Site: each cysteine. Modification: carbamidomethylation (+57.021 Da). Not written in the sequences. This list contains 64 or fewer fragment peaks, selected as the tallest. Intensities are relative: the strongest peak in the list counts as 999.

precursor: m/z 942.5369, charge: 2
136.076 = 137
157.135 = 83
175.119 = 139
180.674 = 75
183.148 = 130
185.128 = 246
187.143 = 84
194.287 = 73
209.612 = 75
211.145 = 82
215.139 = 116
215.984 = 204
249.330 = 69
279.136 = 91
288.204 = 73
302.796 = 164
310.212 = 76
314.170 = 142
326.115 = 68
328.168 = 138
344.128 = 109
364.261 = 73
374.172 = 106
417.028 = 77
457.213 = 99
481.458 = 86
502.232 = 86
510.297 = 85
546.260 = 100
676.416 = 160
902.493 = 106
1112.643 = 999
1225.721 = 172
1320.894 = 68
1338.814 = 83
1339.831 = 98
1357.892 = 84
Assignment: LAEMTLLPIPEFQLLR
Certainty: very high, 99%
Mods: none; Elemental formula: C88H146N20O23S; Precursor mass error: +0.1 ppm; Matched intensity: 60%; Bonds covered: 9 of 15; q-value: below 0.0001; Protein match: Nuclease SbcCD subunit D (sbcD, B4ETY8); Protein positions: 271-286; Order not fixed by the main ion series: L1-A2, M4-T5, P8-I9, P10-E11, F12-L14
Peak identities:
mz,ion
175.119,y1
288.204,y2
676.416,y5
902.493,y7
1112.643,y9
1225.721,y10
1338.814,y11
185.128,b2
314.170,b3
546.260,b5
157.135,a2
183.148,LP-CO internal
187.143,TL-CO internal
211.145,LP internal
215.139,TL internal
374.172,PEF internal
502.232,PEFQ internal

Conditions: The study's record names Candida albicans and Proteus mirabilis HI4320. Pellets were bead-beaten in SDS lysis buffer; supernatants were concentrated on C4 SPE. Proteins were reduced, alkylated, acetone-precipitated and digested with trypsin/LysC. Nano-LC on a 50 cm C18 column, positive ESI, Q Exactive HF data-dependent Top15 HCD, label-free. Sample conditions: strain: HI4320; medium: KBM cell culture medium; treatment: none (unconditioned medium); time: 5 h. Digestion enzyme: trypsin. The mass spectrometer used for acquisition was Q Exactive HF.